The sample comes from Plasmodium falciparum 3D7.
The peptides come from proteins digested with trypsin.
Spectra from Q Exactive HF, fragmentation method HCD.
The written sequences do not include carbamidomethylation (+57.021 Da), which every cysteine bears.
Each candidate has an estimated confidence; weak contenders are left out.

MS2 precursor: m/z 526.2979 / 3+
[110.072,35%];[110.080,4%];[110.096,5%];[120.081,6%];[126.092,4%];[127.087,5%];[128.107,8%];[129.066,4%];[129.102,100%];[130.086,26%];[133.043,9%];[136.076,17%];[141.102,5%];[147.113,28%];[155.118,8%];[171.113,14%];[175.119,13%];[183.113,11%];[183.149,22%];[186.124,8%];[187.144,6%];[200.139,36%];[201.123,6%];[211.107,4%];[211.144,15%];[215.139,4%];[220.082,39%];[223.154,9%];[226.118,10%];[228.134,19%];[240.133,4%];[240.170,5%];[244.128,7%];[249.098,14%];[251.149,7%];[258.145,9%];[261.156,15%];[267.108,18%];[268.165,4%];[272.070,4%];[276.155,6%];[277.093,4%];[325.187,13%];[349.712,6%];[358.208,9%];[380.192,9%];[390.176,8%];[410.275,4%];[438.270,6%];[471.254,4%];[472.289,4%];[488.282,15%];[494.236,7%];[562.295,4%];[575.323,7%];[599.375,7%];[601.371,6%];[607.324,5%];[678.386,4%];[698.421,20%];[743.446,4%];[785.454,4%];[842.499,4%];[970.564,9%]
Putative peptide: NLEHISGKPININK - 99%
Elemental formula: C69H117N21O21
Explained intensity: 52%
Backbone bonds with an ion: 8 of 13
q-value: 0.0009
From protein: DnaJ protein, putative (PF3D7_0629200, C6KTC7)
Residues: 315-328
Protein's organism: Plasmodium falciparum
Residues whose order the peaks leave open: N1-L2, E3-H4, S6-K8, N11-I12
Fragment ions: 147.113: y1 | 261.156: y2 | 488.282: y4 | 601.371: y5 | 698.421: y6 | 349.712: y6(2+) | 970.564: y9 | 228.134: b2 | 494.236: b4 | 607.324: b5 | 129.102: y1-H2O | 130.086: y1-NH3 | 244.128: y2-NH3 | 471.254: y4-NH3 | 211.107: b2-NH3 | 200.139: a2 | 240.133: int ISG-H2O | 258.145: int ISG | 325.187: int PIN | 380.192: int LEH | 438.270: int PINI | 110.072: imm(H)